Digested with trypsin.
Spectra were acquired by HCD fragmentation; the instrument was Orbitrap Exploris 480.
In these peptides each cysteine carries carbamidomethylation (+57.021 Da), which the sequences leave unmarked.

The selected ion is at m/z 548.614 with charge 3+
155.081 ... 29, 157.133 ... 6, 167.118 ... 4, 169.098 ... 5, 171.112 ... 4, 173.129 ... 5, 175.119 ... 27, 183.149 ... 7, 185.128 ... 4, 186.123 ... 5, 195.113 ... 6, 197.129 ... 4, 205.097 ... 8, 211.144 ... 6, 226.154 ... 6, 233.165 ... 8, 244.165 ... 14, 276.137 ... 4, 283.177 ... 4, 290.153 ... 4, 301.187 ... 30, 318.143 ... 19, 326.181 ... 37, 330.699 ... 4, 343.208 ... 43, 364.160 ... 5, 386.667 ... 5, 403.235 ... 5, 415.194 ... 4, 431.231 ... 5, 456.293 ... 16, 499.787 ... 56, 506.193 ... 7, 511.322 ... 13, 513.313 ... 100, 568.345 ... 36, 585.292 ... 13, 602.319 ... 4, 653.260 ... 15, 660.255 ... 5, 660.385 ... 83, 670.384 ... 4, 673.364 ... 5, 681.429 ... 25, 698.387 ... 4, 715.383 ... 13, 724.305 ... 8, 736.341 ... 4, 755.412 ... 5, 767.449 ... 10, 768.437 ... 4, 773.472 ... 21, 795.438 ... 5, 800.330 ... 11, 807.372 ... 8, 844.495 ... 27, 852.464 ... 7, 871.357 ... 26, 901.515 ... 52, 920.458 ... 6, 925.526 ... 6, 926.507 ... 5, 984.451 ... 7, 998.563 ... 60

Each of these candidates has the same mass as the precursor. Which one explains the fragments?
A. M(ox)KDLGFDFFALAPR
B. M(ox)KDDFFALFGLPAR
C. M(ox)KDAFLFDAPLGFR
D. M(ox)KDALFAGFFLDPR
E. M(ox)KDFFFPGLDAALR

The answer is M(ox)KDDFFALFGLPAR, option B. How many b and y ions match? 4 for A, 14 for B, 5 for C, 2 for D and 2 for E.

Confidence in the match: firm, 99%
Fragment annotation: y1+ (175.119), y3+ (343.208), y4+ (456.293), y5+ (513.313), y6+ (660.385), y6++ (330.699), y7+ (773.472), y8+ (844.495), b2+ (276.137), b4+ (506.193), b5+ (653.260), b6+ (800.330), b7+ (871.357), b8+ (984.451), y3-NH3+ (326.181), b7-CH4SO+ (807.372), internal AL-CO (157.133), internal PA (169.098), internal GL (171.112), internal LP-CO (183.149), internal AL (185.128), internal FG (205.097), internal LP (211.144)